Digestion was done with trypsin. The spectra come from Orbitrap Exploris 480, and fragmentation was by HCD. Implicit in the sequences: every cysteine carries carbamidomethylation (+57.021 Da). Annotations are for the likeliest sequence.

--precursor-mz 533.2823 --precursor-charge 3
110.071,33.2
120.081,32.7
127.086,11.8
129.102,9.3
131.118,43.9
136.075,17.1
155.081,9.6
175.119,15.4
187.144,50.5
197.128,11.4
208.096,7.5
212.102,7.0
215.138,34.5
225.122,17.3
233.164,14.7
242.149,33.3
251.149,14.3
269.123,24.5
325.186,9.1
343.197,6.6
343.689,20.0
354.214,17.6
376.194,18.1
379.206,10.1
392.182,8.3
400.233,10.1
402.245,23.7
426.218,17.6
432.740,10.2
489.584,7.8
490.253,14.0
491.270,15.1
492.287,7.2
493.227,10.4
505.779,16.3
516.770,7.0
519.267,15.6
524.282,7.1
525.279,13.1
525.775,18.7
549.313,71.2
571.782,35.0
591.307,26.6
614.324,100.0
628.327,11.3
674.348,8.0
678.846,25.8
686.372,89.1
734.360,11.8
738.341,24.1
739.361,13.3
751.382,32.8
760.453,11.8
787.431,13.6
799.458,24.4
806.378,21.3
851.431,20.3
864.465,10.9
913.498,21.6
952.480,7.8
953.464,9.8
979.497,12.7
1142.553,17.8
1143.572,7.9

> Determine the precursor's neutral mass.
It is 1596.825 Da, since (m/z − 1.00728) × 3 gives that value.

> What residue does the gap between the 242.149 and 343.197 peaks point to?
The step is 101.048; threonine (T) has residue mass 101.048 and matches it.

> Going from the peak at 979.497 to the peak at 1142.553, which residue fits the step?
With a residue mass of 163.063, tyrosine (Y) matches the gap of 163.056.

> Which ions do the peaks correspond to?
mz,ion
175.119,y1+
402.245,y4+
614.324,y6+
751.382,y7+
376.194,y7++
864.465,y8+
432.740,y8++
979.497,y9+
490.253,y9++
1142.553,y10+
571.782,y10++
628.327,y11++
678.846,y12++
242.149,b2+
343.197,b3+
734.360,b6+
225.122,b2-NH3+
325.186,b3-H2O+
392.182,IYD internal
493.227,TIYD internal
110.071,immonium H
136.075,immonium Y

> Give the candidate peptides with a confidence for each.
{"LQTIYDIHPDGAVR": "very strong"}
Likely co-fragmented peptide: LTLM(ox)SESLR (2+, m/z 533.28): b2+ 215.138, y5+ 591.307, y6+ 738.341, y7+ 851.431, y8+ 952.480